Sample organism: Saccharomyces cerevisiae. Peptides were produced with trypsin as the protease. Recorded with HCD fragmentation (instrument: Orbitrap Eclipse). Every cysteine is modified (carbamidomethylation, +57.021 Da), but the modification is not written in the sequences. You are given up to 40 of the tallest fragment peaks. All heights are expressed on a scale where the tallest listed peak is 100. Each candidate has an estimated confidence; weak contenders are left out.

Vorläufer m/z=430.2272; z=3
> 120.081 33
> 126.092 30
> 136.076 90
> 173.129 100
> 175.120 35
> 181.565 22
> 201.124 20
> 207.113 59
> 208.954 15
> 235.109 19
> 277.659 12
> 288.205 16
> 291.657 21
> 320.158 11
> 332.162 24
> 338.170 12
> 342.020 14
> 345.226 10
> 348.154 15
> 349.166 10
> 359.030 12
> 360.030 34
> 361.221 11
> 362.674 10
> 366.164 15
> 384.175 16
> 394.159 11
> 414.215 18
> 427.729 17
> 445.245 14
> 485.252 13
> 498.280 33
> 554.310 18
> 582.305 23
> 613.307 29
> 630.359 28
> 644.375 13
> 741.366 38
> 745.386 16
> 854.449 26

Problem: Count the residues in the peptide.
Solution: 11 amino acid residues.

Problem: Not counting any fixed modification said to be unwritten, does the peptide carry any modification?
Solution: No, none.

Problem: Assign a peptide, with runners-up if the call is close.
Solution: SLSFLQDHSVR, 99%

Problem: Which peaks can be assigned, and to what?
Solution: 173.129: a2, 741.366: y6, 175.120: y1, 498.280: y4, 120.081: Imm-F, 613.307: y5, 854.449: y7, 201.124: b2, 427.729: y7 2+, 361.221: y3, 362.674: y6-NH3 2+

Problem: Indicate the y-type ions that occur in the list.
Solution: y1, y3, y4, y5, y6 and y7.

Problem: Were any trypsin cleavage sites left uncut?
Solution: Zero missed sites.